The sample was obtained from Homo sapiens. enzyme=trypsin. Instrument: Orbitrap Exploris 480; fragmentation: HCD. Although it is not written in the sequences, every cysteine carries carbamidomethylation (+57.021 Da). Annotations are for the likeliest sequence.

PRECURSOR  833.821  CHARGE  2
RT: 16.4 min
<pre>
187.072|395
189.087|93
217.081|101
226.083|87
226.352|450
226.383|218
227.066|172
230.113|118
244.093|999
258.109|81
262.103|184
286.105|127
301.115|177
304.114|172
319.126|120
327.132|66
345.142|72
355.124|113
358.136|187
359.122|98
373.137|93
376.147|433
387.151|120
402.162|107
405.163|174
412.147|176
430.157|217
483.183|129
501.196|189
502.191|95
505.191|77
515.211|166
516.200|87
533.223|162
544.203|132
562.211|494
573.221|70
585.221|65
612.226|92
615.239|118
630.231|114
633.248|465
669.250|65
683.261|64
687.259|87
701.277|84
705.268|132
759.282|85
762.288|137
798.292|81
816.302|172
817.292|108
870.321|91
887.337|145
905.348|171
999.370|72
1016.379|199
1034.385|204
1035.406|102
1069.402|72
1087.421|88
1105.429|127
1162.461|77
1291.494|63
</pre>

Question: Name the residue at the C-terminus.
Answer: Asparagine, i.e. N.

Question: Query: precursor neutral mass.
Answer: 1665.627 Da; that is (m/z − 1.00728) times 2.

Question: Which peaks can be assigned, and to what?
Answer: [(262.10, "y2 +EN"), (319.13, "y3 +G"), (376.15, "y4 +G"), (505.19, "y5 +E"), (562.21, "y6 +G"), (633.25, "y7 +A"), (762.29, "y8 +E"), (189.09, "b2 +TS"), (304.11, "b3 +D"), (405.16, "b4 +T"), (533.22, "b5 +Q"), (705.27, "b7 +GD"), (905.35, "b9 +EA"), (1034.39, "b10 +E"), (1105.43, "b11 +A"), (1162.46, "b12 +G"), (1291.49, "b13 +E"), (244.09, "y2-H2O"), (301.12, "y3-H2O"), (358.14, "y4-H2O"), (359.12, "y4-NH3"), (544.20, "y6-H2O"), (615.24, "y7-H2O"), (286.11, "b3-H2O"), (387.15, "b4-H2O"), (515.21, "b5-H2O"), (516.20, "b5-NH3"), (573.22, "b6-NH3"), (687.26, "b7-H2O"), (816.30, "b8-H2O"), (817.29, "b8-NH3"), (887.34, "b9-H2O"), (1016.38, "b10-H2O"), (1087.42, "b11-H2O"), (187.07, "int GE"), (217.08, "int DT"), (230.11, "int TQ"), (258.11, "int EAG"), (327.13, "int DTQ-H2O"), (345.14, "int DTQ"), (373.14, "int GDEA"), (402.16, "int DTQG"), (430.16, "int QGDE")]

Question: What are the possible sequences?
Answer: TSDTQGDEAEAGEGGEN (confidence 0.99)